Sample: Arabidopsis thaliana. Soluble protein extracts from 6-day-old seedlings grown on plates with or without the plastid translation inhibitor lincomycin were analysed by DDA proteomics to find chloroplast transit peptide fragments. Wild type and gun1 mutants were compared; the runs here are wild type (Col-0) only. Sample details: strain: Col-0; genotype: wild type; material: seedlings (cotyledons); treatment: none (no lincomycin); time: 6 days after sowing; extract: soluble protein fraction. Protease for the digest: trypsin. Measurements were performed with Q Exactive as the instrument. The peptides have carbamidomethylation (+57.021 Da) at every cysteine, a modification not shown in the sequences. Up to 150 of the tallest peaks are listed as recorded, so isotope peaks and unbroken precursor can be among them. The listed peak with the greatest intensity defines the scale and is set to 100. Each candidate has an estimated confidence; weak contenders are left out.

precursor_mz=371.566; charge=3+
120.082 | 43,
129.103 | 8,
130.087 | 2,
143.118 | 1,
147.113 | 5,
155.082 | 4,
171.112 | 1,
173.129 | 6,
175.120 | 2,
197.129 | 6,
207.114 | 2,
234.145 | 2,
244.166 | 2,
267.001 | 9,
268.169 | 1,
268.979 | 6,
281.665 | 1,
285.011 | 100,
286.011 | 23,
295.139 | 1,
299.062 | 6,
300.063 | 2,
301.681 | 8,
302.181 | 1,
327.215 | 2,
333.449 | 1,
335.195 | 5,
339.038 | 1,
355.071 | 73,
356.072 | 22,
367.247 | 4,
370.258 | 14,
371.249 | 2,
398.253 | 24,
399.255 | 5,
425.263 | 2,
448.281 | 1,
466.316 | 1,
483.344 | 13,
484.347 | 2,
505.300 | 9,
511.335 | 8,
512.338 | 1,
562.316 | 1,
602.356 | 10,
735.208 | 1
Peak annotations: 147.113 -> y_1 +K; 234.145 -> y_2 +S; 335.195 -> y_3 +T; 448.281 -> y_4 +L; 505.300 -> y_5 +G; 602.356 -> y_6 +P; 301.681 -> y_6^2+; 327.215 -> b_3 +RLG; 398.253 -> b_4 +A; 511.335 -> b_5 +L; 129.103 -> y_1-H2O; 130.087 -> y_1-NH3; 370.258 -> a_4; 483.344 -> a_5; 268.169 -> internal-LPG; 302.181 -> y_6^2+ isotope; 399.255 -> b_4 isotope; 484.347 -> a_5 isotope; 512.338 -> b_5 isotope
Match: RLGALPGLTSK
Confidence: 0.99
Modifications: none | Molecular formula: C49H89N15O14 | Theoretical neutral mass: 1111.6713 Da | Explained intensity: 27% | Cleavages seen: 8 of 10 | Protein match: Small ribosomal subunit protein uS4c (rps4, P56799) | Position in protein: 14-24 | Precursor neutral mass: 1111.676 Da | Order not shown by the fragments: R1-G3